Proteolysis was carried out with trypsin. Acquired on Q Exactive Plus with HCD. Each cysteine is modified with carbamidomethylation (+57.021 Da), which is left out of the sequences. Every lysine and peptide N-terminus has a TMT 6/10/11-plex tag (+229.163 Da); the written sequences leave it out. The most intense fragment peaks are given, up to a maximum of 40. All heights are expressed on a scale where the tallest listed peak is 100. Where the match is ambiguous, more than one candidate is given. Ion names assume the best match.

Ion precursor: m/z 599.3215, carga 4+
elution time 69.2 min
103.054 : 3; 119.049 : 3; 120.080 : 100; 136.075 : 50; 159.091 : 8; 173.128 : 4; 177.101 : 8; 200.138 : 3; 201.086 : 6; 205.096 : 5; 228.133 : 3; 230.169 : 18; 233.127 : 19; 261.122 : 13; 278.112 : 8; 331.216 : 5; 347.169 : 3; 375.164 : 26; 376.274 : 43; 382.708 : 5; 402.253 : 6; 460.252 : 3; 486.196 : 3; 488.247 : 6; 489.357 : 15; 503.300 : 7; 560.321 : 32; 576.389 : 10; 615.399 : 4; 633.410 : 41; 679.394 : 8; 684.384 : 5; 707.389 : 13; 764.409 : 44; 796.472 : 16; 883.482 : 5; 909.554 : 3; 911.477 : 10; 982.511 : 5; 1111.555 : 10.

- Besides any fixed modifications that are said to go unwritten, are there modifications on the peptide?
  Modifications to report: none.

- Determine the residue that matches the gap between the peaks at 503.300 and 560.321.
  It works out to 57.021, which fits glycine (G) (residue mass 57.021).

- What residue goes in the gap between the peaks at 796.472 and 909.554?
  Subtraction gives 113.082, which matches the residue mass of leucine or isoleucine (L/I) (113.084).

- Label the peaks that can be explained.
  y1+ +K 376.274; y2+ +L 489.357; y3+ +S 576.389; y4+ +G 633.410; y5+ +Y 796.472; y6+ +L 909.554; b1+ +T 331.216; b2+ +A 402.253; b3+ +T 503.300; b4+ +G 560.321; b5+ +F 707.389; b6+ +G 764.409; b7+ +F 911.477; b8+ +A 982.511; b9+ +E 1111.555; y4-H2O+ 615.399; a5+ 679.394; a7+ 883.482; int GF-CO 177.101; int NL-CO 200.138; int AE 201.086; int GF 205.096; int NL 228.133; int PY-CO 233.127; int PY 261.122; int YN 278.112; int PYN 375.164; int PYNL 488.247; Imm-F 120.080; Imm-Y 136.075; intact tag 230.169

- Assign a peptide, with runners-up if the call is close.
  TATGFGFAEPYNLYGSLK (confidence 99%)

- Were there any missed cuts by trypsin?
  Zero.

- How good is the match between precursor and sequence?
  Referenced to the computed m/z of 599.3241, the error is -4.3 ppm.

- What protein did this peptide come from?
  Phosphatidylinositol 3-kinase regulatory subunit beta (Pik3r2, O08908), residues 667 to 684.

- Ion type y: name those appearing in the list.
  y1, y2, y3, y4, y5 and y6.